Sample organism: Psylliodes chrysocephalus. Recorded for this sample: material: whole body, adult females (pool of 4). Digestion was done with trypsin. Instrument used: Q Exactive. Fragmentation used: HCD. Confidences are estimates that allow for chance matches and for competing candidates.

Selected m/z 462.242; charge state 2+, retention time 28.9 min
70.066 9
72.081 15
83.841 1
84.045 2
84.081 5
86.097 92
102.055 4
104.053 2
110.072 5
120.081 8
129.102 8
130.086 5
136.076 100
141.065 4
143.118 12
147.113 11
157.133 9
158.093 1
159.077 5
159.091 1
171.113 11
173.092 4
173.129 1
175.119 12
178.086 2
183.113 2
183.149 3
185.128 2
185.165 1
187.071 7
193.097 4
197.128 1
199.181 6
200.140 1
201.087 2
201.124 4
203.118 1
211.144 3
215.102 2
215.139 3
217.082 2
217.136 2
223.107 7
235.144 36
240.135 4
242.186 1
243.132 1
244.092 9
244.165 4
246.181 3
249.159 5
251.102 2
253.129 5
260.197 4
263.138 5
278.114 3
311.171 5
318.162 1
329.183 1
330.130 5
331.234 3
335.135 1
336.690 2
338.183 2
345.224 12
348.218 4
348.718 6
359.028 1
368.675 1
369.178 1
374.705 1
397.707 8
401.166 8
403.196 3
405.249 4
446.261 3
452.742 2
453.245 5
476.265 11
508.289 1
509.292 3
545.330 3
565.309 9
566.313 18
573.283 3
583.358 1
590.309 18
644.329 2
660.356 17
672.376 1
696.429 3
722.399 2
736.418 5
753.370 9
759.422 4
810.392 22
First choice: LGYNMGIR (firm)
PTMs: none; Protein: Trafficking protein particle complex subunit (PSYICH_LOCUS10823, A0A9P0D3U3); Protein positions: 46-53; Order taken from the database: G6-I7
Peak assignments: 175.12 [y1], 345.22 [y3], 476.27 [y4], 590.31 [y5], 753.37 [y6], 810.39 [y7], 171.11 [b2], 158.09 [y1-NH3], 573.28 [y5-NH3], 368.68 [y6-NH3²⁺], 143.12 [a2], 278.11 [internal YN], 335.14 [internal GYN], 86.10 [immonium L/I], 104.05 [immonium M], 136.08 [immonium Y]